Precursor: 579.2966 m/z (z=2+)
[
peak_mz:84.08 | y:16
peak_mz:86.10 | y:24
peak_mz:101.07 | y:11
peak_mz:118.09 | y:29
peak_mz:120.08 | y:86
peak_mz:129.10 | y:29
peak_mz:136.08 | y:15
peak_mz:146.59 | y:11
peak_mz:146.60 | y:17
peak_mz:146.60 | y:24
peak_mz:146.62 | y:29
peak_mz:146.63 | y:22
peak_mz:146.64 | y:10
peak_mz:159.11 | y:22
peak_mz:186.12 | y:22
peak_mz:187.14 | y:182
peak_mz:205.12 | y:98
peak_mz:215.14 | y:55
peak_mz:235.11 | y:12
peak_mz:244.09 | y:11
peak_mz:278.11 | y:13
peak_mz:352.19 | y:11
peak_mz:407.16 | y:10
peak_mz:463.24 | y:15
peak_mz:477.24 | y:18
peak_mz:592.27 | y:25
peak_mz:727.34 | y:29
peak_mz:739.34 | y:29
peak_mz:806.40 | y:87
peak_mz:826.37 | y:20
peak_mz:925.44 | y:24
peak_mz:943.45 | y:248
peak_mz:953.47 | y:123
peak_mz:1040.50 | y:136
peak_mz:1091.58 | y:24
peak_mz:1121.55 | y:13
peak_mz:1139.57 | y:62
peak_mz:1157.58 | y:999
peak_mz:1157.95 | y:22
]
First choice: TLGKYNEFSV 0.90
Precursor mass error: +1.9 ppm; Share of listed intensity explained: 84%; Cleavages seen: 4 of 9; From protein: HEAT repeat-containing protein 1 (HEATR1, Q9H583); Residues: 1063-1072; Stretches of unproven order: T1-L2, G3-E7
Fragment ions:
[
peak_mz:84.08 | y:16 | label:K-NH3 immonium
peak_mz:86.10 | y:24 | label:L/I immonium
peak_mz:101.07 | y:11 | label:unknown
peak_mz:118.09 | y:29 | label:y1
peak_mz:120.08 | y:86 | label:F immonium
peak_mz:129.10 | y:29 | label:unknown
peak_mz:136.08 | y:15 | label:Y immonium
peak_mz:146.59 | y:11 | label:unknown
peak_mz:146.60 | y:17 | label:unknown
peak_mz:146.60 | y:24 | label:unknown
peak_mz:146.62 | y:29 | label:unknown
peak_mz:146.63 | y:22 | label:unknown
peak_mz:146.64 | y:10 | label:unknown
peak_mz:159.11 | y:22 | label:unknown
peak_mz:186.12 | y:22 | label:internal GK
peak_mz:187.14 | y:182 | label:a2
peak_mz:205.12 | y:98 | label:y2
peak_mz:215.14 | y:55 | label:b2
peak_mz:235.11 | y:12 | label:internal FS
peak_mz:244.09 | y:11 | label:internal NE
peak_mz:278.11 | y:13 | label:internal YN
peak_mz:352.19 | y:11 | label:y3
peak_mz:407.16 | y:10 | label:internal YNE
peak_mz:463.24 | y:15 | label:unknown
peak_mz:477.24 | y:18 | label:b8++
peak_mz:592.27 | y:25 | label:unknown
peak_mz:727.34 | y:29 | label:unknown
peak_mz:739.34 | y:29 | label:unknown
peak_mz:806.40 | y:87 | label:b7
peak_mz:826.37 | y:20 | label:unknown
peak_mz:925.44 | y:24 | label:y8-H2O
peak_mz:943.45 | y:248 | label:y8
peak_mz:953.47 | y:123 | label:b8
peak_mz:1040.50 | y:136 | label:b9
peak_mz:1091.58 | y:24 | label:unknown
peak_mz:1121.55 | y:13 | label:unknown
peak_mz:1139.57 | y:62 | label:unknown
peak_mz:1157.58 | y:999 | label:precursor
peak_mz:1157.95 | y:22 | label:unknown
]

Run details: Sample organism: Homo sapiens. Sample conditions: run type: fraction series; strain: SK-N-MC expressing HLA-A*02:01; material: cells; health: Ewing sarcoma; treatment: untreated; extract: HLA class I peptides (bb7.2 immunoprecipitation); fraction: 1. The peptides were analyzed without enzymatic digestion. Instrument for these spectra: Orbitrap Fusion.